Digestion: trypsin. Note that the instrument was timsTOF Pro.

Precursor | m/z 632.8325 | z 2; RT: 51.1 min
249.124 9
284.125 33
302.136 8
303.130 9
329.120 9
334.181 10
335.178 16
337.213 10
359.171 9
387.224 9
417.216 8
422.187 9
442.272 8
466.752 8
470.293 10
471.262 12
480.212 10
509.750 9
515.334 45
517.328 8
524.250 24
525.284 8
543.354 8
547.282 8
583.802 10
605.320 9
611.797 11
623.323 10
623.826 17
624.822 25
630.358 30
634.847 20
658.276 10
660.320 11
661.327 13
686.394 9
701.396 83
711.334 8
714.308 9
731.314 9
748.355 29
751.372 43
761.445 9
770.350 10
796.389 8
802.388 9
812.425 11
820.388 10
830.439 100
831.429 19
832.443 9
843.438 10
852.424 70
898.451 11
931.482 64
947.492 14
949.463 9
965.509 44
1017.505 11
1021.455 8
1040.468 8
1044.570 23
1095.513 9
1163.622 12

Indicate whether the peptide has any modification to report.
No modifications to list.

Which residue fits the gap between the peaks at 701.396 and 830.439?
A gap of 129.043 fits glutamate (E), residue mass 129.043.

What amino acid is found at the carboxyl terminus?
R, that is, arginine.

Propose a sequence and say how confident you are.
1. GYLTEADINIR (99%)

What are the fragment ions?
y7 (830.439), y6 (701.396), y8 (931.482), y4 (515.334), y5 (630.358), y9 (1044.570), parent-H2O^2 (623.826), y7-H2O (812.425), b3 (334.181), b4-H2O (417.216)
Probable second peptide in the scan: DSVLTNLGYER (2+, m/z 633.83): b3 (302.136), y4 (524.250), y6 (751.372), y7 (852.424), y8 (965.509)